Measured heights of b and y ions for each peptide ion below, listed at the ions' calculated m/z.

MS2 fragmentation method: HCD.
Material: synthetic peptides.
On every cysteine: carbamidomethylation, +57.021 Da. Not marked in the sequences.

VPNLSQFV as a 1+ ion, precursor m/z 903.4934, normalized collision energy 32
pico 118.09 intens. 19 = y1 | pico 197.13 intens. 37 = b2 | pico 265.15 intens. 12 = y2 | pico 311.17 intens. 96 = b3 | pico 393.21 intens. 14 = y3 |
pico 424.26 intens. 100 = b4 | pico 511.29 intens. 55 = b5 | pico 639.35 intens. 42 = b6 | pico 786.41 intens. 14 = b7

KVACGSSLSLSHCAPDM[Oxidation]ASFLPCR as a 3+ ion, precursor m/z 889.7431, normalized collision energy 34
pico 175.12 intens. 14 = y1 | pico 228.17 intens. 6 = b2 | pico 299.21 intens. 7 = b3 | pico 432.20 intens. 29 = y3 | pico 545.29 intens. 5 = y4 |
pico 614.31 intens. 7 = b12^2+ | pico 692.35 intens. 10 = y5 | pico 694.33 intens. 5 = b13^2+ | pico 729.85 intens. 7 = b14^2+ | pico 779.39 intens. 9 = y6 |
pico 850.42 intens. 7 = y7 | pico 890.44 intens. 100 = b9 | pico 1003.52 intens. 6 = b10 | pico 1090.56 intens. 9 = b11 | pico 1209.54 intens. 15 = y10 |
pico 1220.53 intens. 5 = y22^2+ | pico 1227.61 intens. 6 = b12 | pico 1280.58 intens. 8 = y11 | pico 1440.61 intens. 11 = y12

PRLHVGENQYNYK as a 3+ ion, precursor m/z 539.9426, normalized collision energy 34
pico 147.11 intens. 56 = y1 | pico 252.66 intens. 36 = b4^2+ | pico 254.16 intens. 11 = b2 | pico 302.19 intens. 8 = b5^2+ | pico 310.18 intens. 15 = y2 |
pico 330.70 intens. 15 = b6^2+ | pico 367.25 intens. 3 = b3 | pico 395.22 intens. 14 = b7^2+ | pico 424.22 intens. 15 = y3 | pico 452.24 intens. 20 = b8^2+ |
pico 504.30 intens. 100 = b4 | pico 516.27 intens. 40 = b9^2+ | pico 557.76 intens. 4 = y9^2+ | pico 587.28 intens. 19 = y4 | pico 597.80 intens. 13 = b10^2+ |
pico 603.37 intens. 9 = b5 | pico 654.83 intens. 16 = b11^2+ | pico 715.34 intens. 7 = y5 | pico 789.44 intens. 7 = b7 | pico 829.38 intens. 11 = y6 |
pico 903.48 intens. 5 = b8 | pico 958.43 intens. 6 = y7 | pico 1015.45 intens. 22 = y8

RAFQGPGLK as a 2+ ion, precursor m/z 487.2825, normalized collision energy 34
pico 147.11 intens. 55 = y1 | pico 228.15 intens. 2 = b2 | pico 252.14 intens. 5 = b4^2+ | pico 260.20 intens. 15 = y2 | pico 280.65 intens. 9 = b5^2+ |
pico 317.22 intens. 4 = y3 | pico 329.18 intens. 4 = b6^2+ | pico 357.69 intens. 5 = b7^2+ | pico 375.21 intens. 7 = b3 | pico 414.27 intens. 14 = y4 |
pico 471.29 intens. 15 = y5 | pico 503.27 intens. 22 = b4 | pico 560.29 intens. 65 = b5 | pico 599.35 intens. 2 = y6 | pico 657.35 intens. 3 = b6 |
pico 714.37 intens. 100 = b7 | pico 746.42 intens. 4 = y7 | pico 817.46 intens. 5 = y8 | pico 827.45 intens. 34 = b8

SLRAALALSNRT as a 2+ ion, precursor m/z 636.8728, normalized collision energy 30
pico 120.07 intens. 14 = y1 | pico 201.12 intens. 15 = b2 | pico 276.17 intens. 4 = y2 | pico 342.21 intens. 5 = b7^2+ | pico 357.22 intens. 40 = b3 |
pico 390.21 intens. 6 = y3 | pico 428.26 intens. 7 = b4 | pico 477.24 intens. 11 = y4 | pico 499.29 intens. 7 = b10^2+ | pico 499.30 intens. 7 = b5 |
pico 536.81 intens. 8 = y10^2+ | pico 577.34 intens. 100 = b11^2+ | pico 612.38 intens. 12 = b6 | pico 661.36 intens. 29 = y6 | pico 774.45 intens. 17 = y7 |
pico 796.50 intens. 25 = b8 | pico 845.48 intens. 20 = y8 | pico 883.54 intens. 10 = b9 | pico 916.52 intens. 38 = y9 | pico 997.58 intens. 7 = b10

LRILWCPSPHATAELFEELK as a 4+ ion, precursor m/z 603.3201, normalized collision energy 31
pico 147.11 intens. 75 = y1 | pico 260.20 intens. 54 = y2 | pico 270.19 intens. 21 = b2 | pico 333.18 intens. 13 = y5^2+ | pico 341.72 intens. 36 = b5^2+ |
pico 383.28 intens. 10 = b3 | pico 389.24 intens. 24 = y3 | pico 421.74 intens. 11 = b6^2+ | pico 496.36 intens. 100 = b4 | pico 518.28 intens. 68 = y4 |
pico 630.84 intens. 28 = b10^2+ | pico 644.33 intens. 50 = y11^2+ | pico 665.35 intens. 87 = y5 | pico 666.36 intens. 67 = b11^2+ | pico 682.44 intens. 93 = b5 |
pico 692.86 intens. 93 = y12^2+ | pico 716.88 intens. 18 = b12^2+ | pico 778.43 intens. 46 = y6 | pico 784.90 intens. 99 = y14^2+ | pico 816.92 intens. 90 = b14^2+ |
pico 842.47 intens. 23 = b6 | pico 873.46 intens. 11 = b15^2+ | pico 907.48 intens. 10 = y7 | pico 1079.56 intens. 25 = y9 | pico 1150.60 intens. 43 = y10

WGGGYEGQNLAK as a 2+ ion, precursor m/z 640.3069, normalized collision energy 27
pico 147.11 intens. 21 = y1 | pico 218.15 intens. 31 = y2 | pico 244.11 intens. 35 = b2 | pico 301.13 intens. 15 = b3 | pico 331.23 intens. 9 = y3 |
pico 358.15 intens. 13 = b4 | pico 445.28 intens. 16 = y4 | pico 461.74 intens. 4 = y8^2+ | pico 518.76 intens. 4 = y10^2+ | pico 521.21 intens. 13 = b5 |
pico 547.27 intens. 3 = y11^2+ | pico 573.34 intens. 7 = y5 | pico 630.36 intens. 100 = y6 | pico 650.26 intens. 9 = b6 | pico 707.28 intens. 2 = b7 |
pico 759.40 intens. 61 = y7 | pico 835.34 intens. 2 = b8 | pico 922.46 intens. 25 = y8 | pico 949.38 intens. 4 = b9 | pico 979.48 intens. 29 = y9 |
pico 1036.51 intens. 65 = y10 | pico 1062.46 intens. 4 = b10 | pico 1093.53 intens. 100 = y11 | pico 1133.50 intens. 3 = b11

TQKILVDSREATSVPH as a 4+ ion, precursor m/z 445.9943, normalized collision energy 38
pico 156.08 intens. 94 = y1 | pico 230.11 intens. 22 = b2 | pico 253.13 intens. 100 = y2 | pico 352.20 intens. 1 = y3 | pico 358.21 intens. 7 = b3 |
pico 439.23 intens. 2 = y4 | pico 471.29 intens. 26 = b4 | pico 492.25 intens. 7 = y9^2+ | pico 549.76 intens. 8 = y10^2+ | pico 584.38 intens. 8 = b5 |
pico 599.30 intens. 4 = y11^2+ | pico 655.84 intens. 2 = y12^2+

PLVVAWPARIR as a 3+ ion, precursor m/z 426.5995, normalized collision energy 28
pico 175.12 intens. 3 = y1 | pico 211.14 intens. 21 = b2 | pico 288.20 intens. 1 = y2 | pico 306.70 intens. 4 = y5^2+ | pico 310.21 intens. 5 = b3 |
pico 399.74 intens. 5 = y6^2+ | pico 409.28 intens. 1 = b4 | pico 435.26 intens. 13 = y7^2+ | pico 444.30 intens. 1 = y3 | pico 480.32 intens. 1 = b5 |
pico 484.79 intens. 39 = y8^2+ | pico 495.80 intens. 1 = b9^2+ | pico 515.34 intens. 1 = y4 | pico 534.33 intens. 100 = y9^2+ | pico 590.87 intens. 49 = y10^2+ |
pico 612.39 intens. 7 = y5 | pico 798.47 intens. 1 = y6 | pico 869.51 intens. 2 = y7 | pico 968.58 intens. 1 = y8